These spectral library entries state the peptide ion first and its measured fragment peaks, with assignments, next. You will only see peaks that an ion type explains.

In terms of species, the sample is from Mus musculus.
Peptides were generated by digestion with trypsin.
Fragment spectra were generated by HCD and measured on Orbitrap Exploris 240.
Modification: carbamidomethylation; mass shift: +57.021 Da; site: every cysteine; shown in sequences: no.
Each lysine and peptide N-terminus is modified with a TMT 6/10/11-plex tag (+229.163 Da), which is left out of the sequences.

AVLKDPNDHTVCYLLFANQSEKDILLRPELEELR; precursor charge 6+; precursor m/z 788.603
  [110.071,447] (imm H)
  [120.081,146] (imm F)
  [133.043,50] (imm C(cam))
  [136.075,95] (imm Y)
  [175.119,158] (y1)
  [230.169,147] (intact tag)
  [288.203,297] (y2)
  [296.106,94] (CY-28 internal)
  [324.101,92] (CY internal)
  [417.245,50] (y3)
  [435.812,56] (b4(2+))
  [437.184,82] (CYL internal)
  [483.613,120] (b9(3+))
  [493.325,999] (b5(2+))
  [517.296,271] (b10(3+))
  [550.318,74] (b11(3+))
  [598.873,77] (b7(2+))
  [603.662,227] (b12(3+))
  [656.387,719] (b8(2+))
  [658.016,108] (b13(3+))
  [659.372,53] (y5)
  [690.402,50] (y15(3+))
  [690.913,272] (y11(2+))
  [695.711,60] (b14(3+))
  [724.915,101] (b9(2+))
  [771.097,53] (y17(3+))
  [771.431,84] (y17(3+) 13C)
  [785.767,62] (precursor-17(6+))
  [785.935,113] (precursor-17(6+) 13C)
  [794.776,130] (y18(3+))
  [843.799,216] (y19(3+))
  [881.494,211] (y20(3+))
  [885.466,144] (y7)
  [919.190,126] (y21(3+))
  [973.543,120] (y22(3+))
  [985.644,50] (b5)
  [1026.585,47] (y15-17(2+))
  [1026.886,183] (y23(3+))
  [1035.092,53] (y15(2+))
  [1059.908,80] (y24(3+))
  [1191.663,98] (y18(2+))
  [1265.197,115] (y19(2+))
  [1321.735,58] (y20(2+))
Conf.: high

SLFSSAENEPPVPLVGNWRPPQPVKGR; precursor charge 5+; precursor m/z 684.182
  [120.081,205] (imm F)
  [169.133,382] (PV-28 internal)
  [175.119,46] (y1)
  [183.149,135] (PL-28 internal)
  [195.112,100] (PP internal)
  [197.128,132] (PV internal)
  [201.087,54] (AE internal)
  [211.144,116] (PL internal)
  [226.082,145] (EN-18 internal)
  [230.170,111] (intact tag)
  [244.092,114] (EN internal)
  [294.181,207] (PPV internal)
  [317.202,56] (b1)
  [430.286,167] (b2)
  [554.345,92] (y8(2+))
  [574.003,71] (y13(3+))
  [577.354,213] (b3)
  [611.698,47] (y14(3+))
  [612.031,69] (y14(3+) 13C)
  [644.048,999] (y15(3+))
  [646.375,75] (b4-18)
  [664.388,185] (b4)
  [677.071,86] (y16(3+))
  [709.420,94] (y17(3+))
  [733.407,213] (b5-18)
  [741.772,403] (y18(3+))
  [742.107,647] (y18(3+) 13C)
  [751.417,260] (b5)
  [794.459,50] (a6)
  [802.453,66] (y12-17(2+))
  [804.444,64] (b6-18)
  [810.966,212] (y12(2+))
  [822.454,280] (b6)
  [851.986,55] (y13-17(2+))
  [860.501,215] (y13(2+))
  [917.043,90] (y14(2+))
  [917.544,131] (y14(2+) 13C)
  [951.497,299] (b7)
  [957.056,149] (y15-17(2+))
  [965.569,885] (y15(2+))
  [1015.103,74] (y16(2+))
  [1063.630,166] (y17(2+))
  [1065.540,108] (b8)
  [1107.681,113] (y8)
  [1177.558,47] (b9-17)
  [1194.583,157] (b9)
Conf.: high

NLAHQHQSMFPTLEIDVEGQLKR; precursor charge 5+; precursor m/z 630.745
  [110.071,999] (imm H)
  [120.081,627] (imm F)
  [175.119,153] (y1)
  [230.170,933] (intact tag)
  [382.538,245] (b8(3+))
  [415.774,264] (y5(2+))
  [465.759,182] (b6(2+))
  [480.295,168] (y6(2+))
  [528.334,162] (b3)
  [529.788,455] (b7(2+))
  [529.829,701] (y7(2+))
  [564.298,523] (b8-18(2+))
  [573.304,596] (b8(2+))
  [587.343,905] (y8(2+))
  [638.824,522] (b9(2+))
  [643.885,752] (y9(2+))
  [665.393,180] (b4)
  [699.401,160] (y10-18(2+))
  [708.406,786] (y10(2+))
  [712.358,703] (b10(2+))
  [764.948,403] (y11(2+))
  [793.451,243] (b5)
  [802.403,280] (b12-18(2+))
  [815.470,255] (y12(2+))
  [863.998,159] (y13(2+))
Conf.: high

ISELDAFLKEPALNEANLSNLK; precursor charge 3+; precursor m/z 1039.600
  [120.081,282] (imm F)
  [230.170,999] (intact tag)
  [282.181,93] (PAL internal)
  [315.259,93] (a1)
  [343.254,90] (b1)
  [376.275,637] (y1)
  [489.360,112] (y2)
  [559.330,97] (b3)
  [603.401,109] (y3)
  [672.413,93] (b4)
  [690.435,135] (y4)
  [738.447,119] (b9(2+))
  [787.438,334] (b5)
  [802.967,246] (b10(2+))
  [803.468,297] (b10(2+) 13C)
  [803.522,87] (y5)
  [858.477,106] (b6)
  [887.014,85] (b12(2+))
  [1000.582,115] (b14(2+))
  [1033.597,80] (precursor-18(3+))
  [1100.617,90] (b16(2+))
  [1118.627,97] (b8)
  [1231.684,132] (y9)
  [1512.857,148] (y12)
Conf.: high